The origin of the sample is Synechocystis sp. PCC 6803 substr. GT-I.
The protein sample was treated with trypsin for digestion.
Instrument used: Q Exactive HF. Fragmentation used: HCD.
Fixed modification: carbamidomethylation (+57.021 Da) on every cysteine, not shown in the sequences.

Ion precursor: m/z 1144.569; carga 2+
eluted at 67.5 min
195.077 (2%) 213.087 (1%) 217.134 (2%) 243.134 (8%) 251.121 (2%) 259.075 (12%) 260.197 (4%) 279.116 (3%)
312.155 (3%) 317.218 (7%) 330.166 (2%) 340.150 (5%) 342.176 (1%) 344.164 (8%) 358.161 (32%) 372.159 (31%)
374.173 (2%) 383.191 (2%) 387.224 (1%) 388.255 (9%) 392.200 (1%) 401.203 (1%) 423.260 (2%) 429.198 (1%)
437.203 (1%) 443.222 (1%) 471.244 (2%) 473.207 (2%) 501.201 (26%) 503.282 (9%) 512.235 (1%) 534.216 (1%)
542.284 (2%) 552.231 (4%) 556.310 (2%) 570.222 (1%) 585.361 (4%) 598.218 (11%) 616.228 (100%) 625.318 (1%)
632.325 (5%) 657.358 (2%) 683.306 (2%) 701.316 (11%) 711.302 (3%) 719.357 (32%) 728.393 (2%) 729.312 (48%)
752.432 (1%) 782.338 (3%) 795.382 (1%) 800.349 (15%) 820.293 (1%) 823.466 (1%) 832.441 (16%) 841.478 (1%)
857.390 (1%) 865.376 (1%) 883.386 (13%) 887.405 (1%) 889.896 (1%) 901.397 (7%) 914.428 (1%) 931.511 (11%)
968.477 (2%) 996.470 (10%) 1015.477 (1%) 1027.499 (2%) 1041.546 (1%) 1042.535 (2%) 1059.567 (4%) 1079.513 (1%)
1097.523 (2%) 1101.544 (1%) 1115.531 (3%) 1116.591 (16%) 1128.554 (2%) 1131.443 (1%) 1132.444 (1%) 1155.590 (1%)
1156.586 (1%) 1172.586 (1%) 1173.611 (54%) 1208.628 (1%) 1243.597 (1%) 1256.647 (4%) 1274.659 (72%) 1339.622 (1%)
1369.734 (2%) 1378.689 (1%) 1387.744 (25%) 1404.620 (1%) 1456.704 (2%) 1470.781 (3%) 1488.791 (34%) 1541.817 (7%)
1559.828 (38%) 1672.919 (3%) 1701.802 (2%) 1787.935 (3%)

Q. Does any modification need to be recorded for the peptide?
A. Yes, the peptide is modified: cyclisation to pyroglutamate on the N-terminus and oxidation on M2.

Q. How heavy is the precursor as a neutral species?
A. 2287.123 Da, found by subtracting 1.00728 from the m/z and multiplying the difference by 2.

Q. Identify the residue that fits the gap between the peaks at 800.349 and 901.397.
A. Subtraction gives 101.048, which matches the residue mass of threonine (T) (101.048).

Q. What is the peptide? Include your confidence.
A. [-17.0265]-QM[+15.9949]LEDIATLTGGQVISEDAGLK (99%)

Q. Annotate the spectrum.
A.
b(2)-CH4SO	195.08
internal LE	243.13
b(2)	259.08
y(2)	260.20
internal ISE-H2O	312.16
y(3)	317.22
internal ISE	330.17
internal LED-H2O	340.15
internal GGQV	342.18
a(3)	344.16
internal LED	358.16
b(3)	372.16
internal ATLT	387.22
y(4)	388.26
internal DIAT	401.20
internal EDIA	429.20
b(4)-CH4SO	437.20
internal LEDI	471.24
a(4)	473.21
b(4)	501.20
y(5)	503.28
b(5)-CH4SO	552.23
b(5)-H2O	598.22
b(5)	616.23
y(6)	632.33
a(6)	701.32
b(6)-H2O	711.30
y(7)	719.36
b(6)	729.31
b(7)-H2O	782.34
b(7)	800.35
y(8)	832.44
b(8)-H2O	883.39
b(8)	901.40
y(9)	931.51
b(9)-H2O	996.47
y(10)-NH3	1042.54
y(10)	1059.57
b(10)-H2O	1097.52
b(10)	1115.53
y(11)	1116.59
y(12)-H2O	1155.59
y(12)-NH3	1156.59
y(12)	1173.61
y(13)-H2O	1256.65
y(13)	1274.66
b(13)-H2O	1339.62
y(14)-H2O	1369.73
y(14)	1387.74
b(14)	1456.70
y(15)-H2O	1470.78
y(15)	1488.79
y(16)-H2O	1541.82
y(16)	1559.83
y(17)	1672.92
y(18)	1787.94

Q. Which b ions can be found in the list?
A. b2, b3, b4, b5, b6, b7, b8, b10 and b14.

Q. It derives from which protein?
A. Chaperonin GroEL 1 (groEL1, Q05972), residues 286 to 307.